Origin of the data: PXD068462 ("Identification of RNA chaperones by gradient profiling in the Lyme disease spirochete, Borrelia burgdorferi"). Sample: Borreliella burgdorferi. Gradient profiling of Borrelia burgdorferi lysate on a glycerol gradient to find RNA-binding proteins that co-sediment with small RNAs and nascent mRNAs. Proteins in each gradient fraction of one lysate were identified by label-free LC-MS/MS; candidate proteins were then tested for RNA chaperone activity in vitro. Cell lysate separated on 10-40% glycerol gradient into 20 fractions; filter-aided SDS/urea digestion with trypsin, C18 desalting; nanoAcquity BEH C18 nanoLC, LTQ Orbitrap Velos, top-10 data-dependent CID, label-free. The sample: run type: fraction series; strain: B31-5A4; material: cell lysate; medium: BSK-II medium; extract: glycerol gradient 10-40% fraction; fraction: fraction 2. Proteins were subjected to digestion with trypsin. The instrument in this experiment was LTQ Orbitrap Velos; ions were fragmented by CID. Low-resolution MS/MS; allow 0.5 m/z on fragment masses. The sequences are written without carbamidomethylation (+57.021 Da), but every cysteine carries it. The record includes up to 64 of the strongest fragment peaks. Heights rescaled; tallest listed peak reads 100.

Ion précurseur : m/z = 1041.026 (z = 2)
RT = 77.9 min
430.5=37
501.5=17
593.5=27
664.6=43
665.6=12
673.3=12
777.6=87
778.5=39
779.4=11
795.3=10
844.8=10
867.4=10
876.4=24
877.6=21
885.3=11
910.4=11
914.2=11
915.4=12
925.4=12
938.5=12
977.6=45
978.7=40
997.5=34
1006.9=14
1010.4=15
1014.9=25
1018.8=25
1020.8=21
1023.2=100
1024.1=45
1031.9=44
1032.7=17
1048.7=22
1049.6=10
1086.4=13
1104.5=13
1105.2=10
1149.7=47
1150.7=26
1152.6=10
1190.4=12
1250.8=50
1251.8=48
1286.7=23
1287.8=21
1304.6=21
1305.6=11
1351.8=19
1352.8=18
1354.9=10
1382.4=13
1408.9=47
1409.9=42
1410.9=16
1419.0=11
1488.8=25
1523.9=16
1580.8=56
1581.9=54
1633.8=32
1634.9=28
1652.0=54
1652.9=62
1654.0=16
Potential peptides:
* TNDVAGDGTTTATVLAYAIAR (prob. 0.99)
Modifications: none
Chemical formula: C88H145N25O33
Calculated mass: 2080.0437 Da
Explained intensity: 68%
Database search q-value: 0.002
Taxon: Borreliella burgdorferi
Neutral mass: 2080.037 Da
Residues the ladder does not order: T1-V4, T13-V14, A18-R21
Marked peaks:
430.5=37 y4
501.5=17 b5
593.5=27 y5
664.6=43 y6
665.6=12 y6 iso1
673.3=12 b7
777.6=87 y7
778.5=39 y7 iso1
779.4=11 ?
795.3=10 ?
844.8=10 ?
867.4=10 ?
876.4=24 y8 or y18^2
877.6=21 ?
885.3=11 ?
910.4=11 ?
914.2=11 ?
915.4=12 b10-17
925.4=12 ?
938.5=12 ?
977.6=45 y9
978.7=40 ?
997.5=34 ?
1006.9=14 ?
1010.4=15 ?
1014.9=25 ?
1018.8=25 ?
1020.8=21 ?
1023.2=100 ?
1024.1=45 ?
1031.9=44 parent-18^2
1032.7=17 ?
1048.7=22 y10
1049.6=10 y10 iso1
1086.4=13 b12-18
1104.5=13 b12
1105.2=10 ?
1149.7=47 y11
1150.7=26 y11 iso1
1152.6=10 ?
1190.4=12 ?
1250.8=50 y12
1251.8=48 y12 iso1
1286.7=23 b14-18
1287.8=21 b14-18 iso1
1304.6=21 b14
1305.6=11 b14 iso1
1351.8=19 y13
1352.8=18 y13 iso1
1354.9=10 ?
1382.4=13 ?
1408.9=47 y14
1409.9=42 y14 iso1
1410.9=16 ?
1419.0=11 ?
1488.8=25 b16
1523.9=16 y15
1580.8=56 y16
1581.9=54 y16 iso1
1633.8=32 b17-18
1634.9=28 b17-18 iso1
1652.0=54 y17
1652.9=62 y17 iso1
1654.0=16 ?